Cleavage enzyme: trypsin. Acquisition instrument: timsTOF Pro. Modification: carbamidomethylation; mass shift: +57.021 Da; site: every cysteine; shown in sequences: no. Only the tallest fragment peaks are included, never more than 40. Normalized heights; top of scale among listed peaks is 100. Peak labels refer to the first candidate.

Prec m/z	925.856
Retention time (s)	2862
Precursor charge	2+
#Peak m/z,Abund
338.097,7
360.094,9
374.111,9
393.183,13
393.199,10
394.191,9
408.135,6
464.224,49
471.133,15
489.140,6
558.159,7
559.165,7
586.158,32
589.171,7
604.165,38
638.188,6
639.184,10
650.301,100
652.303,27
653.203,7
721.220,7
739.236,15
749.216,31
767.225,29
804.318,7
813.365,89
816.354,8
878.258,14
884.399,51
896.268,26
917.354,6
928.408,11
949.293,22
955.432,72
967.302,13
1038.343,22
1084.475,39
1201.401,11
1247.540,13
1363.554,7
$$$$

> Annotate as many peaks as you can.
y3 393.183, y4 464.224, y5 650.301, y6 813.365, y7 884.399, y8 955.432, y9 1084.475, y10 1247.540, b3 374.111, b4 489.140, b5 604.165, b6 767.225, b7 896.268, b8 967.302, b9 1038.343, b10 1201.401, b4-H2O 471.133, b5-H2O 586.158, b6-H2O 749.216, b7-H2O 878.258, b8-H2O 949.293, a6 739.236, internal DYE 408.135

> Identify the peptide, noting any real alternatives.
1. EDEDDYEAAYWASMR	confident

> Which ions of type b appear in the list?
b3, b4, b5, b6, b7, b8, b9 and b10.

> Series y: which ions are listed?
y3, y4, y5, y6, y7, y8, y9 and y10.

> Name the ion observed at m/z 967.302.
At m/z 967.302 the ion is b8, which denotes the first 8 residues (EDEDDYEA), charge 1+.

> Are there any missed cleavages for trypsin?
No, none.